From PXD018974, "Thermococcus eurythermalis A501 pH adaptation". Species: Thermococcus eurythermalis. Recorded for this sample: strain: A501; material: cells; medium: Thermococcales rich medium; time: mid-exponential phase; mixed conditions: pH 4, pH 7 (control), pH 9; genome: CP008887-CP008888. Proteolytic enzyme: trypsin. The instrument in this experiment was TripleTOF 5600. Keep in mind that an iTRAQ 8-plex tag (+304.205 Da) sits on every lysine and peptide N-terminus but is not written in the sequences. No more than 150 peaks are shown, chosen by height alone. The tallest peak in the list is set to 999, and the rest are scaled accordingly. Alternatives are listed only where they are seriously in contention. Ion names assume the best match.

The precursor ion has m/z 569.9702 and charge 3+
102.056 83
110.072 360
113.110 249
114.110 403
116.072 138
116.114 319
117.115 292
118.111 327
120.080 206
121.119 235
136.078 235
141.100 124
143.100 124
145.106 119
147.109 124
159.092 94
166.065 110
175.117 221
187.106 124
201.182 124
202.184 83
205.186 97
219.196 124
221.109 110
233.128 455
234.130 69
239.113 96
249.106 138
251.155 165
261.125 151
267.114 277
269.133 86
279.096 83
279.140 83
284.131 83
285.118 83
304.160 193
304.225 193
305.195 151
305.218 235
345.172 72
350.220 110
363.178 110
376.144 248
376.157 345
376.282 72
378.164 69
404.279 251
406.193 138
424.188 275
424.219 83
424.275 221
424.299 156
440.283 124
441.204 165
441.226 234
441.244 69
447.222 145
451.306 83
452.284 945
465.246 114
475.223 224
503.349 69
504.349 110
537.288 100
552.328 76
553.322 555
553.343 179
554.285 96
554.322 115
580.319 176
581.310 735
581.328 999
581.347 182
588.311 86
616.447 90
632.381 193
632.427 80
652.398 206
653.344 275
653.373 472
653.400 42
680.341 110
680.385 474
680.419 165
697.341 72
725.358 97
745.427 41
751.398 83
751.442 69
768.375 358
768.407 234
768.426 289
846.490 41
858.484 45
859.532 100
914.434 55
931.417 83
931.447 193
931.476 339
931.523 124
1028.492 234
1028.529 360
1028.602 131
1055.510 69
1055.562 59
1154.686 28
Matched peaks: 175.117 is y1+; 304.160 is y2+; 441.226 is y3+; 221.109 is y3++; 554.285 is y4+; 653.373 is y5+; 768.407 is y6+; 931.476 is y7+; 1028.529 is y8+; 452.284 is b1+; 581.328 is b2+; 680.385 is b3+; 1055.510 is b6+; 424.188 is y3-NH3+; 537.288 is y4-NH3+; 269.133 is y4-NH3++; 751.398 is y6-NH3+; 914.434 is y7-NH3+; 424.275 is a1+; 553.322 is a2+; 652.398 is a3+; 350.220 is VIH internal; 378.164 is YDV internal; 465.246 is DVIH internal; 475.223 is VPYD internal; 588.311 is PYDVI internal; 725.358 is PYDVIH internal; 102.056 is immonium E; 110.072 is immonium H; 136.078 is immonium Y; 305.218 is tag ion; 113.110 is reporter; 114.110 is reporter; 116.114 is reporter; 117.115 is reporter; 118.111 is reporter; 121.119 is reporter; 554.322 is a2+ iso1; 653.400 is a3+ iso1
Suggested sequence: FEVPYDVIHER, 0.99
Calculated mass: 1706.8935 Da; Explained intensity: 50%; Cleavages seen: 10 of 10; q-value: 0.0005; From protein: Probable glycine dehydrogenase (decarboxylating) subunit 1 (gcvPA, A0A097QTU0); Protein's organism: Thermococcus eurythermalis; Precursor neutral mass: 1706.889 Da